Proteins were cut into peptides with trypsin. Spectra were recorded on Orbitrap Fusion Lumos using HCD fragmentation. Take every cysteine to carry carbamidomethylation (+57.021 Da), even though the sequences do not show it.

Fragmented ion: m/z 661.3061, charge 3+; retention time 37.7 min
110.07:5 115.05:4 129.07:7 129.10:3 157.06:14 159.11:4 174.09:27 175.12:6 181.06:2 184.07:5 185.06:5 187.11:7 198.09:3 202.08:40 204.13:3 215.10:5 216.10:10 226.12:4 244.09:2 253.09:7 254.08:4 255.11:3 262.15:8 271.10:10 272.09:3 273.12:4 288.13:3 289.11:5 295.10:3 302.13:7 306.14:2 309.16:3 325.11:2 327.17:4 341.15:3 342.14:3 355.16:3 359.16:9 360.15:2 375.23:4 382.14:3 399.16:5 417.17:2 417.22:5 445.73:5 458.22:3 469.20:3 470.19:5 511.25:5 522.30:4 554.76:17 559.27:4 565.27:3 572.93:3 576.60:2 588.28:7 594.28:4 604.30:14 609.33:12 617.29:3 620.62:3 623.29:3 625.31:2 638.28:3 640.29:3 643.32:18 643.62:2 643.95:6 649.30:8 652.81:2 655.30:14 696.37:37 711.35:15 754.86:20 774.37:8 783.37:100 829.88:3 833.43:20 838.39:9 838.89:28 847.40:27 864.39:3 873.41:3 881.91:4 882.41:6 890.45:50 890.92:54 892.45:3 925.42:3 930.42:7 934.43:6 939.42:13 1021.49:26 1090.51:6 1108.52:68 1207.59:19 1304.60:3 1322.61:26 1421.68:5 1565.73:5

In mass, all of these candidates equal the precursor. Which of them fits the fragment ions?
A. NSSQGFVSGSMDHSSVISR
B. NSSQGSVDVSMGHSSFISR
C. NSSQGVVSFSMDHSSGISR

It's B: NSSQGSVDVSMGHSSFISR.

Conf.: 0.99
Annotated peaks: 175.12 [y_1], 262.15 [y_2], 375.23 [y_3], 522.30 [y_4], 609.33 [y_5], 696.37 [y_6], 833.43 [y_7], 417.22 [y_7^2], 890.45 [y_8], 445.73 [y_8^2], 1021.49 [y_9], 511.25 [y_9^2], 1108.52 [y_10], 554.76 [y_10^2], 1207.59 [y_11], 604.30 [y_11^2], 1322.61 [y_12], 1421.68 [y_13], 711.35 [y_13^2], 754.86 [y_14^2], 1565.73 [y_15], 783.37 [y_15^2], 847.40 [y_16^2], 565.27 [y_16^3], 890.92 [y_17^2], 594.28 [y_17^3], 934.43 [y_18^2], 623.29 [y_18^3], 202.08 [b_2], 289.11 [b_3], 417.17 [b_4], 1090.51 [y_10-18], 1304.60 [y_12-18], 652.81 [y_12-18^2], 774.37 [y_15-18^2], 838.39 [y_16-18^2], 838.89 [y_16-17^2], 881.91 [y_17-18^2], 882.41 [y_17-17^2], 925.42 [y_18-18^2], 184.07 [b_2-18], 185.06 [b_2-17], 271.10 [b_3-18], 272.09 [b_3-17], 399.16 [b_4-18], 174.09 [a_2], 655.30 [precursor-18^3], 159.11 [SV-28 internal], 187.11 [SV internal], 198.09 [SQ-18 internal], 215.10 [VD internal], 216.10 [SQ internal], 255.11 [SQG-18 internal], 273.12 [SQG internal], 302.13 [SVD internal], 359.16 [GSVD internal], 360.15 [SSQG internal], 110.07 [immonium H]